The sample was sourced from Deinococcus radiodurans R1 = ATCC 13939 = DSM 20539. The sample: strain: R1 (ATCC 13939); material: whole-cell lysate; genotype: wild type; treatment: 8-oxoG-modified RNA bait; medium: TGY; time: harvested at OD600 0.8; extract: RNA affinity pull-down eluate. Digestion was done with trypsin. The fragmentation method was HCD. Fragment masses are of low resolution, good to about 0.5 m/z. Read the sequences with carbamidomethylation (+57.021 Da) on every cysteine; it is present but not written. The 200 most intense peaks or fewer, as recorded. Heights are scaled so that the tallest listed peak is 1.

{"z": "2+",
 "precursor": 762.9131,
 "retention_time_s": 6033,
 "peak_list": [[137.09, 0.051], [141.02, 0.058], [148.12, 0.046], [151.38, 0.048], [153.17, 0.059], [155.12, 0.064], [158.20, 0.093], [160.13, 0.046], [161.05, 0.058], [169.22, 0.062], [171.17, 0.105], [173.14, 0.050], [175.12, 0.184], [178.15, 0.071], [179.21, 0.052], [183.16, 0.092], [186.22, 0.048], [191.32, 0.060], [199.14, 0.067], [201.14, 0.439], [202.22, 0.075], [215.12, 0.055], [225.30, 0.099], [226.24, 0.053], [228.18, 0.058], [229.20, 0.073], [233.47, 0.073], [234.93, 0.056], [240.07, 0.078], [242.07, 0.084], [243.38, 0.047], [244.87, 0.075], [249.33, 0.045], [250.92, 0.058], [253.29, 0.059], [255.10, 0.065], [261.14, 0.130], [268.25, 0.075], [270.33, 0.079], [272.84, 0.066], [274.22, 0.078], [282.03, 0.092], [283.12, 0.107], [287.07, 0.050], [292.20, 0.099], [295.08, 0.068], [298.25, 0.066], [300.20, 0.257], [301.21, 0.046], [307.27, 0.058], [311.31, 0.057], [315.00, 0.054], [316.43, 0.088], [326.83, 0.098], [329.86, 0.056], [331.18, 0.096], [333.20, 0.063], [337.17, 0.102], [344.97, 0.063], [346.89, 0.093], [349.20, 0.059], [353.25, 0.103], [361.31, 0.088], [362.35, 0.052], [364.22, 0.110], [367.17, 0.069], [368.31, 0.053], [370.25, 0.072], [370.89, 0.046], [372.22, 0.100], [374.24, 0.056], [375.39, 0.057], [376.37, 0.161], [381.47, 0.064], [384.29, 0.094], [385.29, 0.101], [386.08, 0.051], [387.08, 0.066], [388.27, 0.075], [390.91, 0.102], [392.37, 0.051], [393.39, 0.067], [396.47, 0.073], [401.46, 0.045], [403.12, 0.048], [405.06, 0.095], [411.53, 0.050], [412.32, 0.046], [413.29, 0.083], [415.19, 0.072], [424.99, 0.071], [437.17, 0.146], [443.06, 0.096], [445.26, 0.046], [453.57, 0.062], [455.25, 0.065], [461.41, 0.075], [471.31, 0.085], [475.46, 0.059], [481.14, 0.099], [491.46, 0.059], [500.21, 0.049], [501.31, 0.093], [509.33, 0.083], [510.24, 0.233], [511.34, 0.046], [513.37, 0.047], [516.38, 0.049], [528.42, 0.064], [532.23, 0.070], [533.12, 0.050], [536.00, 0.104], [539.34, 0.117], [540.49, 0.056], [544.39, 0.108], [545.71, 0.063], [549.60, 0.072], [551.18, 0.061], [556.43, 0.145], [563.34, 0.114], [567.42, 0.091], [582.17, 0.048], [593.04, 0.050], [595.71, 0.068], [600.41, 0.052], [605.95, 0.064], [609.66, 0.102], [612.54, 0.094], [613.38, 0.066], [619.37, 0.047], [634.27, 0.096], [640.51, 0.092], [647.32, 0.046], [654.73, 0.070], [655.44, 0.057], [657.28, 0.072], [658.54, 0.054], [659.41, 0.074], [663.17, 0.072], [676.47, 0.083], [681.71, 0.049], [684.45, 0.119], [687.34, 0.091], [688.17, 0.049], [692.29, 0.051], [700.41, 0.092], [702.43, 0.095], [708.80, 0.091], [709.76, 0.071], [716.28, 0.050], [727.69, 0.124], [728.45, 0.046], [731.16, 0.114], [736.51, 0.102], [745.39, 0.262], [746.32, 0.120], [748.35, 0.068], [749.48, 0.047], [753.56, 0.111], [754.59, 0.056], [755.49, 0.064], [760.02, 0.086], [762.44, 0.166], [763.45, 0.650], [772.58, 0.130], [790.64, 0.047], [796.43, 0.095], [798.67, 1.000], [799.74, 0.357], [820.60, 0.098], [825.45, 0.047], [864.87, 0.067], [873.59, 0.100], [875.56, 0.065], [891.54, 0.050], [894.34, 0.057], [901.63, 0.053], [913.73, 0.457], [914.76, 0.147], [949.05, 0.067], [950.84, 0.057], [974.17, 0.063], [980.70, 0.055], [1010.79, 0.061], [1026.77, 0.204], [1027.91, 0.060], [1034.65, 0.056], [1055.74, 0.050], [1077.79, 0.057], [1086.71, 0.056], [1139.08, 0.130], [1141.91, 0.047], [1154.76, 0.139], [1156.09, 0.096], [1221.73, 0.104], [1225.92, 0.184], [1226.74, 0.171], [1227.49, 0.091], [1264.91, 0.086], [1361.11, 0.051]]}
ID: EAVAQLDPLLNWR - firm, 99%
Modified residues: none
Chemical formula: C69H109N19O20
Theoretical neutral mass: 1523.8096 Da
Bonds covered: 9 of 12
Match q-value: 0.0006
Taxon: Deinococcus radiodurans
Precursor neutral mass: 1523.812 Da
Fragment assignments: 158.20 = y1-NH3 | 175.12 = y1 | 183.16 = b2-H2O | 201.14 = b2 | 300.20 = b3 | 353.25 = b4-H2O | 361.31 = y2 | 475.46 = y3 | 612.54 = b6 | 727.69 = b7 | 798.67 = y6 | 799.74 = y6 iso1 | 913.73 = y7 | 914.76 = y7 iso1 | 1026.77 = y8 | 1027.91 = y8 iso1 | 1154.76 = y9 | 1225.92 = y10 | 1226.74 = y10 iso1